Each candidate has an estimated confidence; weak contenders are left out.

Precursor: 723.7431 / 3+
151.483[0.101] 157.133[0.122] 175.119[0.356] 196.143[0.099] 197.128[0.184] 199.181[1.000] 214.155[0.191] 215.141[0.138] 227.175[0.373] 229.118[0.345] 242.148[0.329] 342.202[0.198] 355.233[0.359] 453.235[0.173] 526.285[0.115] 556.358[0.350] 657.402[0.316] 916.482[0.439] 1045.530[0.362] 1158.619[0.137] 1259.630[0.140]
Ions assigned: 175.119 = y1, 556.358 = y5, 657.402 = y6, 916.482 = y9, 1045.530 = y10, 1158.619 = y11, 227.175 = b2, 355.233 = b3, 199.181 = a2, 214.155 = int. IQ-CO, 229.118 = int. ID, 242.148 = int. IQ, 342.202 = int. LID
Putative peptide: IIQLIDLTTLEGSDTPGKVR, fairly high
Modifications: none
Calculated monoisotopic mass: 2168.2052 Da
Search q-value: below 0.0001
Observed mass: 2168.207 Da

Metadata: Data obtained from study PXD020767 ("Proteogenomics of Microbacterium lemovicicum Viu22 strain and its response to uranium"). Taxon: Microbacterium sp. LEw-1055. Sample details: strain: Viu22. Protease for the digest: trypsin. Instrument of acquisition: Q Exactive HF.